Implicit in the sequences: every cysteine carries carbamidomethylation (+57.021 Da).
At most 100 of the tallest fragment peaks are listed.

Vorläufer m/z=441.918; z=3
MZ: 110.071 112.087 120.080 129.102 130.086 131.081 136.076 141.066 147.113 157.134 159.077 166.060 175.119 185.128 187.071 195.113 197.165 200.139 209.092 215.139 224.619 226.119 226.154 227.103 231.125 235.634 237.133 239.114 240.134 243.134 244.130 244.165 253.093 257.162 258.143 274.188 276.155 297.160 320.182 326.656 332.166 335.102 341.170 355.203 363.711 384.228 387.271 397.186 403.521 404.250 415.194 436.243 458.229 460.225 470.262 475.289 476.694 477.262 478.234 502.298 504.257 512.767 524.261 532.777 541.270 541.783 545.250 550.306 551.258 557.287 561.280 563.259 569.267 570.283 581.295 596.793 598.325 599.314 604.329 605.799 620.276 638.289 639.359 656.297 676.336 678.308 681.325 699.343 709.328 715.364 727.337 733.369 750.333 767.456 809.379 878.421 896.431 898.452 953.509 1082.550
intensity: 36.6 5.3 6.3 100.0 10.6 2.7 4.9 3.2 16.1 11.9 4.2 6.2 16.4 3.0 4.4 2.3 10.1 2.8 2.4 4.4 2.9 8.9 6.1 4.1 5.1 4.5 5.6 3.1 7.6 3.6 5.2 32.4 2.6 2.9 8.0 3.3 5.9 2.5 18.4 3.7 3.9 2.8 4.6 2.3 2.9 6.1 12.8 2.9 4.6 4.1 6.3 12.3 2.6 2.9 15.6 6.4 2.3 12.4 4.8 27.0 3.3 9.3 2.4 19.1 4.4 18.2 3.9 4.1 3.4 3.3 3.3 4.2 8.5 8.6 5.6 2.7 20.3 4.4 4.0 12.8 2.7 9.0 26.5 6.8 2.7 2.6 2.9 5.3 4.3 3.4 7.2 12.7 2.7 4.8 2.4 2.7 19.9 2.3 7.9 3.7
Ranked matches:
  KIEGEKHDIVR | near certain
Intensity explained: 32%
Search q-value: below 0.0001
Organism: Mus musculus
Neutral mass: 1322.732 Da
Order taken from the database: G4-E5
Annotation: H immonium = 110.071; R-NH3 immonium = 112.087; y1 = 175.119; y2-NH3 = 257.162; y2 = 274.188; y5²⁺ = 320.182; y6²⁺ = 384.228; y3 = 387.271; prec-NH3³⁺ = 436.243; y8²⁺ = 477.262; y4 = 502.298; y9-H2O²⁺ = 532.777; y9²⁺ = 541.783; b5 = 557.287; y10²⁺ = 598.325; y5 = 639.359; y6 = 767.456; y8 = 953.509; y9 = 1082.550
Probable co-eluting peptide: LADKYEEAKEK, 3+, precursor 441.90. Ions: y1 = 147.113; b2 = 185.128; y2 = 276.155; y3 = 404.250; y4 = 475.289; y5 = 604.329; y6 = 733.369; y7 = 896.431

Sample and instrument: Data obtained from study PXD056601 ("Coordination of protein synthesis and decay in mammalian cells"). The sample was sourced from Mus musculus. Digestion of the proteins employed trypsin. Measured on Orbitrap Exploris 480 (HCD).